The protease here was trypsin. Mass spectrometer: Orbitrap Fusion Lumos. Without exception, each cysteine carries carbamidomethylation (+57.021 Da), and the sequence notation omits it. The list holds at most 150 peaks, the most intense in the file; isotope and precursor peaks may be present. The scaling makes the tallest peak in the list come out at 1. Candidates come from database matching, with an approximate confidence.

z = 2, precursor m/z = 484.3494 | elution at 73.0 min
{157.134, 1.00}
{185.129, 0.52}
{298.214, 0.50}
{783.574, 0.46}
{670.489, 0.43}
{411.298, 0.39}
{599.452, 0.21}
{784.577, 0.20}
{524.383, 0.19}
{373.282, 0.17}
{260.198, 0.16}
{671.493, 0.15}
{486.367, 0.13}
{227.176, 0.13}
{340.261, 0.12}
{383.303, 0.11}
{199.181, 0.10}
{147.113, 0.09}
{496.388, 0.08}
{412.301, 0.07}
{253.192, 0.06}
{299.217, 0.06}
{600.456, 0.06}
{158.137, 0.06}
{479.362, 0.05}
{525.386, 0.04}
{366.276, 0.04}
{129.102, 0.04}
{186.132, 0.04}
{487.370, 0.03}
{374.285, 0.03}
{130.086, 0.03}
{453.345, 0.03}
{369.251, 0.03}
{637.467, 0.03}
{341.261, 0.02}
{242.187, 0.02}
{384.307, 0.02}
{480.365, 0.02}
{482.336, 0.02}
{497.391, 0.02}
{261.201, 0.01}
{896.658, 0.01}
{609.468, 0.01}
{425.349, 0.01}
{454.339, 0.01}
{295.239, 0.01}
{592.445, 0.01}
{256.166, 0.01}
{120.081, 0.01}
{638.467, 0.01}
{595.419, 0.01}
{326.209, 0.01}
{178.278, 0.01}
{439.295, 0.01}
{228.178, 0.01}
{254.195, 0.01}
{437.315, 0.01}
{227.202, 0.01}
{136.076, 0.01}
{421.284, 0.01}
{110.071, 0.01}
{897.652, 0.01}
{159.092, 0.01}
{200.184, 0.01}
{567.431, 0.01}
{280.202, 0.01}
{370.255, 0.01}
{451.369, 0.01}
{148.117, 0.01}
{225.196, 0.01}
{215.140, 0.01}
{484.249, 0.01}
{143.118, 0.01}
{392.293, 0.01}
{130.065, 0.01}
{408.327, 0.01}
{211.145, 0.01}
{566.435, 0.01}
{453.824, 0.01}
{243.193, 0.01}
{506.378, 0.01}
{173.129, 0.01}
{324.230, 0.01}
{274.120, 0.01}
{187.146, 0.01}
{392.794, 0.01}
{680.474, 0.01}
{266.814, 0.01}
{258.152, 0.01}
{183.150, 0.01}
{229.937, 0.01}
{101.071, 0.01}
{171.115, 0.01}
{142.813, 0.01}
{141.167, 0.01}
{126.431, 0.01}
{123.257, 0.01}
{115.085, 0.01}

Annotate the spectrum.
147.113 is y1, 260.198 is y2, 373.282 is y3, 486.367 is y4, 599.452 is y5, 670.489 is y6, 783.574 is y7, 392.293 is y7²⁺, 896.658 is y8, 185.129 is b2, 298.214 is b3, 369.251 is b4, 482.336 is b5, 595.419 is b6, 129.102 is y1-H2O, 130.086 is y1-NH3, 242.187 is y2-H2O, 280.202 is b3-H2O, 157.134 is a2, 454.339 is a5, 199.181 is int. LL-CO, 227.176 is int. LL, 340.261 is int. LLL, 411.298 is int. LLAL, 453.345 is int. LLLL, 148.117 is y1+i, 158.137 is a2+i, 186.132 is b2+i, 200.184 is int. LL-CO+i, 228.178 is int. LL+i, 243.193 is y2-H2O+i, 261.201 is y2+i, 299.217 is b3+i, 341.261 is int. LLL+i, 370.255 is b4+i, 374.285 is y3+i, 392.794 is y7²⁺+i, 412.301 is int. LLAL+i, 487.370 is y4+i, 600.456 is y5+i, 671.493 is y6+i, 784.577 is y7+i

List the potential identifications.
ALLALLLLK (secure, 99%)

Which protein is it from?
Complement C3 (C3, A0A6J2C6Z1), residues 1235 to 1243.